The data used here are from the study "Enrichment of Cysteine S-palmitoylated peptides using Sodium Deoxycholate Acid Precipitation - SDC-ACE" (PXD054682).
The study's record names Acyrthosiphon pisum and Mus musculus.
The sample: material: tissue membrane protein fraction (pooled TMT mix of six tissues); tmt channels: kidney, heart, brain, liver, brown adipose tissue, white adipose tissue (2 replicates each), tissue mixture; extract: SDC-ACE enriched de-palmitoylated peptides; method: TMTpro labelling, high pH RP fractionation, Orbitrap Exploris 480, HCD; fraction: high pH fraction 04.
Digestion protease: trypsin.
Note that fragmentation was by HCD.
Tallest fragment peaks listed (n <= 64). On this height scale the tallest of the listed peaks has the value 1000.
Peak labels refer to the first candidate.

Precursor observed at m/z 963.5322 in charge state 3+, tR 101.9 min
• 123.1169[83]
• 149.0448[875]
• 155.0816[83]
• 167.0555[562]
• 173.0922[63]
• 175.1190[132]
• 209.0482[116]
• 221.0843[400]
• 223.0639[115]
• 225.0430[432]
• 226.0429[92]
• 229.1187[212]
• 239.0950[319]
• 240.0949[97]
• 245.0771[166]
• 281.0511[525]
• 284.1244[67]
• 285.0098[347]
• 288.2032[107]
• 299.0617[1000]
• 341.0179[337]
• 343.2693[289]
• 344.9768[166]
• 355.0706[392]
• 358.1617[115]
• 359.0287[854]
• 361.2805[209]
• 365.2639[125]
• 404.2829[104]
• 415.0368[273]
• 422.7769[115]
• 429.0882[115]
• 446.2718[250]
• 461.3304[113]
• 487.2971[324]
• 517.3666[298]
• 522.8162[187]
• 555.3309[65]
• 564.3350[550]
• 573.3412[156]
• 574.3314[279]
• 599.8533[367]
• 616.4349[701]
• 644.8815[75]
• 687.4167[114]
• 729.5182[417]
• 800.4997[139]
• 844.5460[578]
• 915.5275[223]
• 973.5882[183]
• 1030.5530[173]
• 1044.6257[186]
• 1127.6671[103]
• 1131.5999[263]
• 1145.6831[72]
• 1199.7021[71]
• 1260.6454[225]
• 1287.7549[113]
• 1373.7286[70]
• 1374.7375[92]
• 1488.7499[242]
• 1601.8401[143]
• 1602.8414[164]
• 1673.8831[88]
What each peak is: 175.1190 [y1] | 288.2032 [y2] | 358.1617 [int LDE] | 404.2829 [b1] | 446.2718 [y4] | 517.3666 [b2] | 574.3314 [y5] | 616.4349 [b3] | 687.4167 [y6] | 729.5182 [b4] | 800.4997 [y7] | 844.5460 [b5] | 915.5275 [y8] | 973.5882 [b6] | 1030.5530 [y9] | 1044.6257 [b7] | 1127.6671 [b8-H2O] | 1131.5999 [y10] | 1145.6831 [b8] | 1260.6454 [y11] | 1287.7549 [b10] | 1373.7286 [y12] | 1374.7375 [y12 isotope] | 1488.7499 [y13] | 1601.8401 [y14] | 1602.8414 [y14 isotope]
Rank 1: (+304.21)-VLVLDEATAAIDLETDDLIQGTIR (99%)
Theoretical neutral mass: 2887.5715 Da
Precursor mass error: +1.1 ppm
Cleavages seen: 21 of 23
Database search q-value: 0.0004
Source protein: ATP-binding cassette sub-family C member 3 (Abcc3, B2RX12)
Position in protein: 1442-1465
Neutral mass: 2887.575 Da
Order taken from the database: G21-T22